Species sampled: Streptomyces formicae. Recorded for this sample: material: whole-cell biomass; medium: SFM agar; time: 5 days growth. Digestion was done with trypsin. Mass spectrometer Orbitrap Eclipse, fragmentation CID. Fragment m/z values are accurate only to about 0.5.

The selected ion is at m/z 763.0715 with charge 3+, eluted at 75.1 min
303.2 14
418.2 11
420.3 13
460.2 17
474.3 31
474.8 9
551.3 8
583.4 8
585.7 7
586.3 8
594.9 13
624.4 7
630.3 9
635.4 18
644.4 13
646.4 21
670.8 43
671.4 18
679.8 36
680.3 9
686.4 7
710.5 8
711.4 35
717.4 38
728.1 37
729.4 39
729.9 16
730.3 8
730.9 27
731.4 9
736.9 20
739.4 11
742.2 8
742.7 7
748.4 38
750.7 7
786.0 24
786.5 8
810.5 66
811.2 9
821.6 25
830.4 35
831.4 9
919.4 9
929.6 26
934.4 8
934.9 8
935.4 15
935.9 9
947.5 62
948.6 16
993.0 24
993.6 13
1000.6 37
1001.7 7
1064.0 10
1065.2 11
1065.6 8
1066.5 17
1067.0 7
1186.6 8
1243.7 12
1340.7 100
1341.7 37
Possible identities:
1. (tmtpro)-DYQVHPGSVAVLALDDAGR: 0.99
Chemical formula: C94[13C]7H160N26[15N]2O32
Monoisotopic mass: 2286.1929 Da
Precursor mass error: -0.1 ppm
Intensity explained: 69%
Backbone bonds with an ion: 15 of 18
Protein match: ADP-ribose pyrophosphatase (KY5_1675c, A0A291Q5C9)
Protein's organism: Streptomyces formicae
Precursor neutral mass: 2286.193 Da
Stretches of unproven order: L14-D15, A17-R19
Assignments: 303.2 y3, 418.2 y4, 646.4 y6, 717.4 y7, 830.4 y8, 929.6 y9, 1000.6 y10, 1186.6 y12, 1243.7 y13, 1340.7 y14, 670.8 y14++, 739.4 y15++, 934.4 y18++, 420.3 b1, 583.4 b2, 711.4 b3, 810.5 b4, 947.5 b5, 474.3 b5++, 551.3 b7++, 594.9 b8++, 644.4 b9++, 679.8 b10++, 729.4 b11++, 786.0 b12++, 821.6 b13++, 935.4 b15++, 993.0 b16++, 635.4 b9-H2O++, 831.4 y8 iso1, 948.6 b5 iso1, 1001.7 y10 iso1, 1341.7 y14 iso1